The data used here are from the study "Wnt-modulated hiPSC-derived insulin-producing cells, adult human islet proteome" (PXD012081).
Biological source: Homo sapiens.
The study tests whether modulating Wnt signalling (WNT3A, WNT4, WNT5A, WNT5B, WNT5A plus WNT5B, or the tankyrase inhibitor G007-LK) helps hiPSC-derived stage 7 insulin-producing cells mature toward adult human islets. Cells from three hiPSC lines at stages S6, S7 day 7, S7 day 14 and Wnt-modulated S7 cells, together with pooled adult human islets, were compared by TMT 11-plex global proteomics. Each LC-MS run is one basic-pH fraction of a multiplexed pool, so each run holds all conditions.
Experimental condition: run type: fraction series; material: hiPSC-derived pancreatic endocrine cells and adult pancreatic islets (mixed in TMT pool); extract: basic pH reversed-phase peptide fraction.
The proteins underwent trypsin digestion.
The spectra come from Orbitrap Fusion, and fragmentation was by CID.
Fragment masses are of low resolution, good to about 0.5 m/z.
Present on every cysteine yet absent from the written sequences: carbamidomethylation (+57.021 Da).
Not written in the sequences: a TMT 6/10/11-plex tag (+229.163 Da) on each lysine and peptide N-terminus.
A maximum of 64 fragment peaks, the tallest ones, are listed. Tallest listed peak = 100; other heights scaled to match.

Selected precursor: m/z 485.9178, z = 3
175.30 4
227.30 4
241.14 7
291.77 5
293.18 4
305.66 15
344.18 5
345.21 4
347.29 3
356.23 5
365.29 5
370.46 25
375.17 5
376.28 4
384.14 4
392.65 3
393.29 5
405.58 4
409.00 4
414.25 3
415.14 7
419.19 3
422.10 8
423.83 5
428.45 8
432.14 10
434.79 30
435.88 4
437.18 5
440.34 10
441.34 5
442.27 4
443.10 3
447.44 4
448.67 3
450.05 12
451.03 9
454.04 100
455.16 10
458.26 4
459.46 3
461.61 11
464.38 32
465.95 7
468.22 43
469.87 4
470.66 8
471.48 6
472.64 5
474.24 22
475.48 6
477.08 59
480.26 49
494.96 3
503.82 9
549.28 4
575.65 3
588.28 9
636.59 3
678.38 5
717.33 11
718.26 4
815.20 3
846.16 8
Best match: NHEEEVNSLR (98%)
PTMs: only the fixed ones; Elemental formula: C57[13C]4H99N18[15N]O22; Precursor error: -0.1 ppm; Cleavages seen: 5 of 9; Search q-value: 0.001; Source protein: Keratin, type I cuticular Ha5 (KRT35, Q92764); Position in protein: 234-243; Residues the ladder does not order: H2-E3, V6-N7, S8-R10
Peak labels: 305.66 -> b3++ | 344.18 -> b1 | 370.46 -> b4++ | 375.17 -> y3 | 423.83 -> y7++ | 434.79 -> b5++ | 480.26 -> prec-H2O+++ | 588.28 -> y5 | 717.33 -> y6 | 718.26 -> y6 isotope